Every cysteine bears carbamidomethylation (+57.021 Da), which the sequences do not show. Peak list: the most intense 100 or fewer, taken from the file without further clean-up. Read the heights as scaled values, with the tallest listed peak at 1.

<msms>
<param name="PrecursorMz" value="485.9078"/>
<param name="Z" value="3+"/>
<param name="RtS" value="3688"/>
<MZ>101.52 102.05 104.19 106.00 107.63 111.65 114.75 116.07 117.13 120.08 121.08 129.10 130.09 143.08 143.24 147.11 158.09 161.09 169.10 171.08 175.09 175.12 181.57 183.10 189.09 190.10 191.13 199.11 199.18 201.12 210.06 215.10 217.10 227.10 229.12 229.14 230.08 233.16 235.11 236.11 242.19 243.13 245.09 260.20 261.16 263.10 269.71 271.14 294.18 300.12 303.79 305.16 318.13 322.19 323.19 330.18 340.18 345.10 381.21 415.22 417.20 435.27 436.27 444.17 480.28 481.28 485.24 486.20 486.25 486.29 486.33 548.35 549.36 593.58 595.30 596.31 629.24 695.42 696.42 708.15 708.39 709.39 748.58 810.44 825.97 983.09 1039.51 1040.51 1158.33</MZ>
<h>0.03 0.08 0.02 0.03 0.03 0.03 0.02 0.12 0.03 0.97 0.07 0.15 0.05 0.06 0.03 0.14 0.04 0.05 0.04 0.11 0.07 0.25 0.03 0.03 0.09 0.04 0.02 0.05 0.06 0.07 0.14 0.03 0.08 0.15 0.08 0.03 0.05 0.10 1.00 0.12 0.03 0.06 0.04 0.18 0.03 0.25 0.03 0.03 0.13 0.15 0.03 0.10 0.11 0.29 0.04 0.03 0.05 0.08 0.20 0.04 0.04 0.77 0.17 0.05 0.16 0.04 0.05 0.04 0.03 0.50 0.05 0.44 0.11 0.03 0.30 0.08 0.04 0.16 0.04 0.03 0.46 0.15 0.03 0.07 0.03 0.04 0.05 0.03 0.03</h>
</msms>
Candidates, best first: {"STEVNDDFIIFR": 0.99}
Modifications: none
Molecular formula: C65H98N16O22
Share of listed intensity explained: 58%
Bond coverage: 9 of 11
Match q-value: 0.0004
Precursor neutral mass: 1454.702 Da
Labelled peaks: imm(E) = 102.05 | imm(F) = 120.08 | imm(F) 13C = 121.08 | y1-NH3 = 158.09 | a2 = 161.09 | b2-H2O = 171.08 | y1 = 175.12 | b2 = 189.09 | EV-CO internal = 201.12 | EV internal = 229.12 | ND internal = 230.08 | FI-CO internal = 233.16 | DF-CO internal = 235.11 | DF-CO internal 13C = 236.11 | FI internal = 261.16 | DF internal = 263.10 | b3-H2O = 300.12 | y2-NH3 = 305.16 | b3 = 318.13 | y2 = 322.19 | y2 13C = 323.19 | NDD internal = 345.10 | b4 = 417.20 | y3 = 435.27 | y3 13C = 436.27 | VNDD internal = 444.17 | y4 = 548.35 | y4 13C = 549.36 | b6-NH3 = 629.24 | y5 = 695.42 | y5 13C = 696.42 | y6 = 810.44 | y8 = 1039.51 | y8 13C = 1040.51

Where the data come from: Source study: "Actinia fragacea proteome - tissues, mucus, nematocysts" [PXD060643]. The sample under study is from Actinia fragacea. Experimental condition: extract: SDT buffer protein extract, trypsin digest. Cleavage enzyme: trypsin. For these measurements the instrument was Q Exactive HF and fragmentation was done by HCD.